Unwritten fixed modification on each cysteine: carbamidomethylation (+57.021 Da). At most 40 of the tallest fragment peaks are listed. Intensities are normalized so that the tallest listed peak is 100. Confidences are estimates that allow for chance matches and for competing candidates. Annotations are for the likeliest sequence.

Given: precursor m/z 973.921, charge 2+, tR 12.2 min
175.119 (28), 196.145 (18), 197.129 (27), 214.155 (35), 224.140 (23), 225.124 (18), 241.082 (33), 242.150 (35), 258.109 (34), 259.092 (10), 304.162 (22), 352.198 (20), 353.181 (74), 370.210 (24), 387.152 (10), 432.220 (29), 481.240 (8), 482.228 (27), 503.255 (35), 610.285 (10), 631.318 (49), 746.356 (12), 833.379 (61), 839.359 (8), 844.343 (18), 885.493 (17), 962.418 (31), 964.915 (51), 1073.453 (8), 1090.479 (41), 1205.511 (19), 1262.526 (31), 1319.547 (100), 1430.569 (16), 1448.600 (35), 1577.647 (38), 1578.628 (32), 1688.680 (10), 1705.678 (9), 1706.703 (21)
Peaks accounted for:
175.119 → y1
304.162 → y2
432.220 → y3
503.255 → y4
631.318 → y5
833.379 → y7
962.418 → y8
1090.479 → y9
1205.511 → y10
1262.526 → y11
1319.547 → y12
1448.600 → y13
1577.647 → y14
1705.678 → y15
242.150 → b2
370.210 → b3
1073.453 → y9-NH3
1430.569 → y13-H2O
1688.680 → y15-NH3
844.343 → y15-H2O 2+
224.140 → b2-H2O
225.124 → b2-NH3
352.198 → b3-H2O
353.181 → b3-NH3
481.240 → b4-H2O
482.228 → b4-NH3
610.285 → b5-H2O
839.359 → b8-H2O
214.155 → a2
964.915 → prec-H2O 2+
241.082 → int. EE-H2O
258.109 → int. QE
259.092 → int. EE
387.152 → int. QEE
What it could be:
  QLQEEGGDQESDQAQER [99%]
Mods: none
Calculated monoisotopic mass: 1945.8250 Da
Share of listed intensity explained: 89%
Cleavages seen: 14 of 16
Neutral mass: 1945.827 Da

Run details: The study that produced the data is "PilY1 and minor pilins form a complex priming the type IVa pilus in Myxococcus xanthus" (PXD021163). Source species: Myxococcus xanthus DK 1622. Recorded for this sample: strain: DK1622 derivative. Protein digestion was performed with trypsin. The measurements were made on Q Exactive.